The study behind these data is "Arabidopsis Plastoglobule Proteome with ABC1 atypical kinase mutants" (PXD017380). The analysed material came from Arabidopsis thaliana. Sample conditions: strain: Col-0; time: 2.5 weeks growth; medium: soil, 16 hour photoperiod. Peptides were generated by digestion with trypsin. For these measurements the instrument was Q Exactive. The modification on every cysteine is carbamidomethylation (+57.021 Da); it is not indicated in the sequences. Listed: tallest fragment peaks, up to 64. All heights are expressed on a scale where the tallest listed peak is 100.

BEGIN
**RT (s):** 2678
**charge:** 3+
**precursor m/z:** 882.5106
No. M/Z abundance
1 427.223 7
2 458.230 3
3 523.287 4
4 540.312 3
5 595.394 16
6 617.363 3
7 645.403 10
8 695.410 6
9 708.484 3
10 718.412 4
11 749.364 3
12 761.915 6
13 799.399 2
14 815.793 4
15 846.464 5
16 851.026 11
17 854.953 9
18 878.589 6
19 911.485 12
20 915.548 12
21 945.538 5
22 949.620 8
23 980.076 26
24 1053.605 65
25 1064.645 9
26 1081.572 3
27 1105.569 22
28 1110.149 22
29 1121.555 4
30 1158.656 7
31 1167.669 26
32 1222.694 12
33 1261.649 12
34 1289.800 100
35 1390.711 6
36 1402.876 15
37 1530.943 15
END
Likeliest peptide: AIQNLFEEGIQLPKDAGLLPLLPR
Confidence in the match: 99%
Lower-ranked matches: none in contention
Matched intensity: 71% | Precursor neutral mass: 2644.510 Da | Order taken from the database: A1-N4, G9-I10, P13-K14, G17-L18, P20-R24
Ions assigned: 1289.800 y12 | 1053.605 y19²⁺ | 980.076 y18²⁺ | 1110.149 y20²⁺ | 595.394 y5 | 1402.876 y13 | 1530.943 y14 | 1222.694 y22-NH3²⁺ | 915.548 y17²⁺ | 851.026 y16²⁺ | 645.403 y12²⁺ | 1064.645 y10 | 949.620 y9 | 1158.656 y21-NH3²⁺ | 878.589 y8 | 523.287 b5-NH3 | 540.312 b5 | 708.484 y6 | 799.399 b7-NH3
Probable second peptide in the scan: ITDGALVVVDCIEGVCVQTETVLR (3+, m/z 882.79): 617.363 y5 | 718.412 y6 | 945.538 y8 | 1105.569 y9 | 1390.711 y12